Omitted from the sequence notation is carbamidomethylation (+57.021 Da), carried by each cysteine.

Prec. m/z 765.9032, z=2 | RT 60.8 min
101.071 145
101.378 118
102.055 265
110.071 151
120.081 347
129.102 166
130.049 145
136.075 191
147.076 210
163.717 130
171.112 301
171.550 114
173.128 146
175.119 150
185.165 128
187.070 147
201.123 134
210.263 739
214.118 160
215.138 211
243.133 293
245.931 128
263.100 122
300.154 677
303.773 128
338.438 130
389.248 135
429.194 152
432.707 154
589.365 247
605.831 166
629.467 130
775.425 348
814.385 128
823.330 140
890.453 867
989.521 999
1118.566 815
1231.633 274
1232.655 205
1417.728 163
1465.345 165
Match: LGELEVDADSLTLR
Reliability: very strong
Alternative assignments: none close
Modifications: none; Elemental formula: C65H111N17O25; Monoisotopic mass: 1529.7937 Da; Precursor error: -1.2 ppm; Explained intensity: 58%; Stretches of unproven order: L1-G2, A8-D9, S10-L11, T12-L13
Marked peaks:
101.071 145 unknown
101.378 118 unknown
102.055 265 immonium E
110.071 151 unknown
120.081 347 unknown
129.102 166 unknown
130.049 145 unknown
136.075 191 unknown
147.076 210 unknown
163.717 130 unknown
171.112 301 b2
171.550 114 unknown
173.128 146 int SL-CO
175.119 150 y1
185.165 128 unknown
187.070 147 int GE
201.123 134 int SL
210.263 739 unknown
214.118 160 unknown
215.138 211 int LT
243.133 293 int EL
245.931 128 unknown
263.100 122 unknown
300.154 677 b3
303.773 128 unknown
338.438 130 unknown
389.248 135 y3
429.194 152 int GELE
432.707 154 unknown
589.365 247 y5
605.831 166 unknown
629.467 130 unknown
775.425 348 y7
814.385 128 unknown
823.330 140 unknown
890.453 867 y8
989.521 999 y9
1118.566 815 y10
1231.633 274 y11
1232.655 205 unknown
1417.728 163 unknown
1465.345 165 unknown

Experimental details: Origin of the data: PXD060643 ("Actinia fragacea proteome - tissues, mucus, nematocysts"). Sample: Actinia fragacea. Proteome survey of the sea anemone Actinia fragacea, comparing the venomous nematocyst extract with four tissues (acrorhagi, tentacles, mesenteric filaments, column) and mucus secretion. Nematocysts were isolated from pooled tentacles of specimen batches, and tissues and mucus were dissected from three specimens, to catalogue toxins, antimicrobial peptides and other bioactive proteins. Sample details: extract: SDT buffer protein extract, trypsin digest. Peptides were produced with trypsin as the protease. Acquisition instrument: Q Exactive HF.